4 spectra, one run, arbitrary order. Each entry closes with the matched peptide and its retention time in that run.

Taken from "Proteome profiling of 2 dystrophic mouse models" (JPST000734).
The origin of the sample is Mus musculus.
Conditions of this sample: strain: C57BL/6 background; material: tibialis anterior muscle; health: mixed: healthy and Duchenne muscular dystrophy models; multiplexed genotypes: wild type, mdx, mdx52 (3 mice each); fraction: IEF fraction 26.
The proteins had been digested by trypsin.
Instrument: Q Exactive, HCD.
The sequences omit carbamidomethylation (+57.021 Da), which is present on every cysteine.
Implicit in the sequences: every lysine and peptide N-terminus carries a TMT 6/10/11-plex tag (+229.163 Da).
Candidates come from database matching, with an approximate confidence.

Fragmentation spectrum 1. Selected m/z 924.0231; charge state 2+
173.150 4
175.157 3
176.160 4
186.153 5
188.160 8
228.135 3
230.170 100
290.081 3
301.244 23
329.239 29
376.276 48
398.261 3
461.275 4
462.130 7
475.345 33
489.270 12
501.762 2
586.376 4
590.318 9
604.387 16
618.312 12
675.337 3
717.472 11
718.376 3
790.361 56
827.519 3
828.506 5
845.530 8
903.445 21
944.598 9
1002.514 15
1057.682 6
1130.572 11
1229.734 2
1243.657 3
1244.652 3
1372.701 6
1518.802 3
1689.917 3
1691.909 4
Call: VCEGDIVQLEVK
Confidence: near certain, 99%
Peak labels:
173.150 4 n/a
175.157 3 n/a
176.160 4 n/a
186.153 5 n/a
188.160 8 n/a
228.135 3 internal VQ
230.170 100 cleaved tag
290.081 3 internal CE
301.244 23 a1
329.239 29 b1
376.276 48 y1
398.261 3 n/a
461.275 4 a2
462.130 7 internal CEGD
475.345 33 y2
489.270 12 b2
501.762 2 n/a
586.376 4 y3-H2O
590.318 9 a3
604.387 16 y3
618.312 12 b3
675.337 3 b4
717.472 11 y4
718.376 3 n/a
790.361 56 b5
827.519 3 y5-H2O
828.506 5 y5-NH3
845.530 8 y5
903.445 21 b6
944.598 9 y6
1002.514 15 b7
1057.682 6 y7
1130.572 11 b8
1229.734 2 y9
1243.657 3 b9
1244.652 3 b9 13C
1372.701 6 b10
1518.802 3 y11
1689.917 3 n/a
1691.909 4 n/a
Recorded at 49.8 min

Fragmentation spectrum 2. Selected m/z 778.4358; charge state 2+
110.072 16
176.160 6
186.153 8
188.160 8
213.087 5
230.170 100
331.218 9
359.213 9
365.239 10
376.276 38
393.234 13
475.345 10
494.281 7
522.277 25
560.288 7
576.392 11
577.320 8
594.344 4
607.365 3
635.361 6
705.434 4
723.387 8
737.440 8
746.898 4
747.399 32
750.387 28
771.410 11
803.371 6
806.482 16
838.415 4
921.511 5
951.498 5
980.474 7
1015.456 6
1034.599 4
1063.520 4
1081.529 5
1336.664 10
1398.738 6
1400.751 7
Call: YELDTETVK
Confidence: near certain, 99%
Peak labels:
110.072 16 n/a
176.160 6 n/a
186.153 8 n/a
188.160 8 n/a
213.087 5 n/a
230.170 100 cleaved tag
331.218 9 n/a
359.213 9 n/a
365.239 10 a1
376.276 38 y1
393.234 13 b1
475.345 10 y2
494.281 7 a2
522.277 25 b2
560.288 7 n/a
576.392 11 y3
577.320 8 n/a
594.344 4 n/a
607.365 3 a3
635.361 6 b3
705.434 4 y4
723.387 8 n/a
737.440 8 n/a
746.898 4 n/a
747.399 32 n/a
750.387 28 b4
771.410 11 n/a
803.371 6 n/a
806.482 16 y5
838.415 4 n/a
921.511 5 y6
951.498 5 n/a
980.474 7 b6
1015.456 6 n/a
1034.599 4 y7
1063.520 4 b7-H2O
1081.529 5 b7
1336.664 10 n/a
1398.738 6 n/a
1400.751 7 n/a
Recorded at 40.2 min

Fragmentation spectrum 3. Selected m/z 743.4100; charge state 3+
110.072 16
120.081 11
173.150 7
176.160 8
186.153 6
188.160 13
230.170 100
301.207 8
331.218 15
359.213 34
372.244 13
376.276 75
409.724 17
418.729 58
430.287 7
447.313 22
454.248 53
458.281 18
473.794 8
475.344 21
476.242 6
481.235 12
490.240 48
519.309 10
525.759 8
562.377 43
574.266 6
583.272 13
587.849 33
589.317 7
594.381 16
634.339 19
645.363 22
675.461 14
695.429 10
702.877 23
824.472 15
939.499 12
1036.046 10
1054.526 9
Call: EVMKLDDDETFAK
Confidence: near certain, 99%
Peak labels:
110.072 16 n/a
120.081 11 Imm-F
173.150 7 n/a
176.160 8 n/a
186.153 6 n/a
188.160 13 n/a
230.170 100 cleaved tag
301.207 8 n/a
331.218 15 a1
359.213 34 b1
372.244 13 n/a
376.276 75 y1
409.724 17 n/a
418.729 58 n/a
430.287 7 a2
447.313 22 y2
454.248 53 n/a
458.281 18 b2
473.794 8 b4 2+
475.344 21 n/a
476.242 6 n/a
481.235 12 n/a
490.240 48 n/a
519.309 10 n/a
525.759 8 n/a
562.377 43 n/a
574.266 6 n/a
583.272 13 n/a
587.849 33 b6 2+
589.317 7 b3
594.381 16 y3
634.339 19 n/a
645.363 22 b7 2+
675.461 14 n/a
695.429 10 y4
702.877 23 b8 2+
824.472 15 y5
939.499 12 y6
1036.046 10 n/a
1054.526 9 y7
Recorded at 44.0 min

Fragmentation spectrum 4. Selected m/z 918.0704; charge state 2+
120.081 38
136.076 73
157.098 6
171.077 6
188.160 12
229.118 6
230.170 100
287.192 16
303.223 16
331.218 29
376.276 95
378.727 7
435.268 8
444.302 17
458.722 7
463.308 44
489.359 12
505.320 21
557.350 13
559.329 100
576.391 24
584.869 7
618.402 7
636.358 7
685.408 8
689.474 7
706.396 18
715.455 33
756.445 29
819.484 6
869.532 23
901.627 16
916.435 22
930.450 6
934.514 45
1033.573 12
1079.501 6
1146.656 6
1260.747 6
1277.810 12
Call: TLDFIDVLLLSK
Confidence: near certain, 99%
Peak labels:
120.081 38 Imm-F
136.076 73 n/a
157.098 6 n/a
171.077 6 n/a
188.160 12 n/a
229.118 6 internal LD
230.170 100 cleaved tag
287.192 16 n/a
303.223 16 a1
331.218 29 b1
376.276 95 y1
378.727 7 n/a
435.268 8 n/a
444.302 17 b2
458.722 7 n/a
463.308 44 y2
489.359 12 n/a
505.320 21 n/a
557.350 13 n/a
559.329 100 b3
576.391 24 y3
584.869 7 n/a
618.402 7 n/a
636.358 7 n/a
685.408 8 n/a
689.474 7 y4
706.396 18 b4
715.455 33 n/a
756.445 29 n/a
819.484 6 b5
869.532 23 n/a
901.627 16 y6
916.435 22 n/a
930.450 6 n/a
934.514 45 b6
1033.573 12 b7
1079.501 6 n/a
1146.656 6 b8
1260.747 6 n/a
1277.810 12 n/a
Recorded at 61.4 min